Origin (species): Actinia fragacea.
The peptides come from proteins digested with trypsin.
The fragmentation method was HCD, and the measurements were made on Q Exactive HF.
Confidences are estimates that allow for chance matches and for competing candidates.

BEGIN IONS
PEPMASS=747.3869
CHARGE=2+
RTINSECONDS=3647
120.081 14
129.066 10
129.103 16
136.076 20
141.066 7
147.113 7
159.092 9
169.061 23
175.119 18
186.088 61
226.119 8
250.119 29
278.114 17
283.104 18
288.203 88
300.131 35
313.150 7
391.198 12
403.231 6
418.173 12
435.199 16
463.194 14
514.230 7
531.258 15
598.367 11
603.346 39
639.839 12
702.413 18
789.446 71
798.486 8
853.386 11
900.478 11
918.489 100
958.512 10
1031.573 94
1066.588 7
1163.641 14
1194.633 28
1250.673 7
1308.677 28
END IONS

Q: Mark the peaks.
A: 918.49: y8, 1031.57: y9, 288.20: y2, 789.45: y7, 186.09: b2, 603.35: y5, 300.13: b3, 250.12: internal NY-CO, 1194.63: y10, 1308.68: y11, 169.06: b2-NH3, 136.08: immonium Y, 283.10: b3-NH3, 702.41: y6, 175.12: y1, 278.11: internal NY, 435.20: a4, 463.19: b4, 391.20: internal NYL, 900.48: y8-H2O, 403.23: y3

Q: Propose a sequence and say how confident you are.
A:
  GQNYLESVSLDIR, high

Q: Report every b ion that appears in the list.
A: b2, b3 and b4.

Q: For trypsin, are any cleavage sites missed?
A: Zero missed sites.

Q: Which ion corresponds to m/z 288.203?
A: m/z 288.203 is due to y2, that is, the last 2 residues (IR), charge 1+.

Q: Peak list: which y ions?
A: y1, y2, y3, y5, y6, y7, y8, y9, y10 and y11.